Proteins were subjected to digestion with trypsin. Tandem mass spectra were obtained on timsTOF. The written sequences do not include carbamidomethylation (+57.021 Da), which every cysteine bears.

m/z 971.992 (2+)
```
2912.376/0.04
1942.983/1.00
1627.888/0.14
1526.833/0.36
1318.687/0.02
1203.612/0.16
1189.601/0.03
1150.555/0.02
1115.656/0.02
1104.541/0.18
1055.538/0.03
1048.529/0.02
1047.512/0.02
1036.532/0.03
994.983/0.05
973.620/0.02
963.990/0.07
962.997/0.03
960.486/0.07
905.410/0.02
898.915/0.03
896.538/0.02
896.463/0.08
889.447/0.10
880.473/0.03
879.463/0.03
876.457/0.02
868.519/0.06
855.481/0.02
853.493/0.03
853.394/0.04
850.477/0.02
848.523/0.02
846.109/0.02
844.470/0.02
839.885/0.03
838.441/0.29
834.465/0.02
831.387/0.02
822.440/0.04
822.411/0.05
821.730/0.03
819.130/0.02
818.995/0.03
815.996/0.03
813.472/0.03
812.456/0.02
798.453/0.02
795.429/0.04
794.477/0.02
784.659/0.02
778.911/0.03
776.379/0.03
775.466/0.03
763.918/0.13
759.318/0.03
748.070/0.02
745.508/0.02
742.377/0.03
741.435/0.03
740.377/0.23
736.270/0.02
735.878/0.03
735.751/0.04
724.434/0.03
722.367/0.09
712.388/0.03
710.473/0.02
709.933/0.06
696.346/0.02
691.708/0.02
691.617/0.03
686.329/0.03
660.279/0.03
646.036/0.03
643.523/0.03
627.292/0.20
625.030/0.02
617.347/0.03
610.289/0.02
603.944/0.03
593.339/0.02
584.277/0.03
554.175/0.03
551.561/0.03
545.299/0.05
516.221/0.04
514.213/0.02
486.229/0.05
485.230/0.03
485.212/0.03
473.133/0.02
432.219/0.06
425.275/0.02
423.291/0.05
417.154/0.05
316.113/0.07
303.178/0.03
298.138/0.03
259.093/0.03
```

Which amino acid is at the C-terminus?
It is arginine (R).

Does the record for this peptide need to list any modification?
None to report.

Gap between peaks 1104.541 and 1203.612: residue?
Here the gap is 99.071, a match for valine (V) with its residue mass of 99.068.

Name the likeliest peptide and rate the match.
  GEETPIIVGSALCALEQR	99%

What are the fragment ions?
y2 (303.178) | b3 (316.113) | b4 (417.154) | internal-TPII (425.275) | y3 (432.219) | b5 (514.213) | y4 (545.299) | b6 (627.292) | a7 (712.388) | b7-H2O (722.367) | b7 (740.377) | y14^2+ (763.918) | y6 (776.379) | y7 (889.447) | b9 (896.463) | y8 (960.486) | prec-H2O^2+ (962.997) | b11-H2O (1036.532) | y9 (1047.512) | y10 (1104.541) | y11 (1203.612) | y14 (1526.833) | y15 (1627.888) | prec (1942.983)

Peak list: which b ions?
b3, b4, b5, b6, b7 and b9.

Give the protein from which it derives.
Elongation factor Tu, mitochondrial (TUFM, P49410), residues 210 to 227.

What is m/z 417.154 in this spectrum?
m/z 417.154 = b4; the first 4 residues (GEET), charge 1+.